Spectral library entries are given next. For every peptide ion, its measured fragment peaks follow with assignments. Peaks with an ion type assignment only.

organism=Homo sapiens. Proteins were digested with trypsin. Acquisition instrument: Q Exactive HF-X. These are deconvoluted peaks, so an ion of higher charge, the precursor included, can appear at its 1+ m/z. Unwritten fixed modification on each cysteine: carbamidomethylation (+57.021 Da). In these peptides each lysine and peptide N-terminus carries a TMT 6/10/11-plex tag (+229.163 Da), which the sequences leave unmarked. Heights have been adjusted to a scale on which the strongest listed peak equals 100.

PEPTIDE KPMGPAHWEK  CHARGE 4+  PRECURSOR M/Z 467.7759
110.072 95 immonium H
159.092 37 immonium W
230.171 100 cleaved tag
376.277 48 y1
487.309 6 y2-H2O
505.319 20 y2
559.435 15 a1
587.430 25 b1
691.400 15 y3
787.528 13 a3
815.523 14 b3
844.550 11 a4
872.545 51 b4
969.598 8 b5
1012.640 38 a6
1040.635 15 b6
Conf.: firm, 99%

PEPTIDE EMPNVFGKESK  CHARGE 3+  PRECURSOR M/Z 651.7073
102.055 4 immonium E
120.081 16 immonium F
230.171 100 cleaved tag
311.173 6 internal PNV
331.219 17 a1
359.214 49 b1
376.277 24 y1
462.260 10 a2
463.309 15 y2
490.255 27 b2
592.352 7 y3
701.352 11 b4
800.421 7 b5
1006.633 14 y5
1153.706 6 y6
Conf.: firm, 99%